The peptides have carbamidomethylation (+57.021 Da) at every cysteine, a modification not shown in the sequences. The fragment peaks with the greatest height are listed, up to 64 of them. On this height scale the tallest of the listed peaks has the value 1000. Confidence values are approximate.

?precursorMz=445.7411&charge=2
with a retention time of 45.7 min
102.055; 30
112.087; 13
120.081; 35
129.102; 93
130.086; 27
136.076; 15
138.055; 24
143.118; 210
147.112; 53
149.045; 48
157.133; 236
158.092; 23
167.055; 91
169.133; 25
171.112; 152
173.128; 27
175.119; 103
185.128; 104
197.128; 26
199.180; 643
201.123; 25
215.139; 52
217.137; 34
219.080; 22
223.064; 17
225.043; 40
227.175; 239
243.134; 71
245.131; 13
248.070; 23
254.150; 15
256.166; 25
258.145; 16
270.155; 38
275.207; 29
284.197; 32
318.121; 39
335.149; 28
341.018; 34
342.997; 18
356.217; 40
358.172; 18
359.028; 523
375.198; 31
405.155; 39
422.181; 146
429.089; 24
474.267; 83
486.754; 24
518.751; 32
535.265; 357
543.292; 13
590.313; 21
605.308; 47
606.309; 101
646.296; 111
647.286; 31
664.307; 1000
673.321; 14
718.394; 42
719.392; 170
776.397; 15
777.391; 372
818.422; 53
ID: ILELSCR
Certainty: firm, 99%
Mods: only the fixed ones; Calculated monoisotopic mass: 889.4691 Da; Precursor mass error: -1.7 ppm; Share of listed intensity explained: 56%; Backbone bonds with an ion: 6 of 6; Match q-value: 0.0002; Order taken from the database: none
Matched peaks: immonium E 102.055; immonium R-17 112.087; y1-17 158.092; int. LS-28 173.128; y1 175.119; a2 199.180; int. LS 201.123; int. LE-28 215.139; b2 227.175; int. LE 243.134; int. SC 248.070; y2-17 318.121; y2 335.149; b3 356.217; y3-17 405.155; y3 422.181; y4 535.265; y5-18 646.296; y5-17 647.286; y5 664.307; y6 777.391

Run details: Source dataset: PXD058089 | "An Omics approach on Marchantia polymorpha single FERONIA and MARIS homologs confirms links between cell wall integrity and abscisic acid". Biological source: Marchantia polymorpha. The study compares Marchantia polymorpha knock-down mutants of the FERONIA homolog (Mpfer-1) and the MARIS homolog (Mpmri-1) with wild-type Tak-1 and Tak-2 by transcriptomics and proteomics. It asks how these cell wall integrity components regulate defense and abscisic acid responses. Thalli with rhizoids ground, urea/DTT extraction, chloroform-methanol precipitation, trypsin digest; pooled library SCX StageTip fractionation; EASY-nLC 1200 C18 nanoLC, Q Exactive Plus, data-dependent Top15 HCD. Sample conditions: run type: fraction series; material: thallus with rhizoids; pooled conditions: Tak-1, Tak-2, Mpfer-1, Mpmri-1; extract: strong cation exchange fractionation; fraction: SCX fraction 7. Protein digestion was performed with trypsin. Spectra were acquired by HCD fragmentation; the instrument was Q Exactive Plus.